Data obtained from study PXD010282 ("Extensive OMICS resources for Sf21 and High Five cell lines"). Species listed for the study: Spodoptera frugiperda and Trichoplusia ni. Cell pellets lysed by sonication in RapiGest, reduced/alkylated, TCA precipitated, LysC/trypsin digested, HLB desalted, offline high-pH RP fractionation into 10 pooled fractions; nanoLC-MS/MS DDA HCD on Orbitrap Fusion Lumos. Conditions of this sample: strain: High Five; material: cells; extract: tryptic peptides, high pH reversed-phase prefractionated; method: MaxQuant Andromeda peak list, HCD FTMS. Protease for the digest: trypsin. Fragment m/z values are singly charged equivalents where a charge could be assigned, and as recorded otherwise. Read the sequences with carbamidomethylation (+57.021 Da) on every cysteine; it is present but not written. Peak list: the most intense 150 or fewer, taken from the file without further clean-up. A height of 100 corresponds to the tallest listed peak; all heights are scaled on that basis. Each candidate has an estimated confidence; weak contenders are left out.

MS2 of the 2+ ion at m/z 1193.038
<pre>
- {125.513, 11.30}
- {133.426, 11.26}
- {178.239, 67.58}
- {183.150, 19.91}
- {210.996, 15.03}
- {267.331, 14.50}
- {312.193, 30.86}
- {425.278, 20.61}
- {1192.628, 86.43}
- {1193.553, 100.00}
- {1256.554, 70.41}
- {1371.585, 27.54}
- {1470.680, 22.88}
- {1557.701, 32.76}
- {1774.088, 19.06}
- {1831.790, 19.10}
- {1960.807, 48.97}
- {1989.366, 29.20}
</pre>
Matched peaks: 1256.554 y11; 1371.585 y12; 1470.680 y13; 1557.701 y14; 1831.790 y16; 1960.807 y17; 312.193 b3; 425.278 b4
Putative IDs:
  TPIIENCSVDGSQEELGYMSR (confidence 90%)
Mods: only the fixed ones; Explained intensity: 42%; Measured neutral mass: 2384.061 Da; Residues whose order the peaks leave open: T1-I3, N6-C7, G11-R21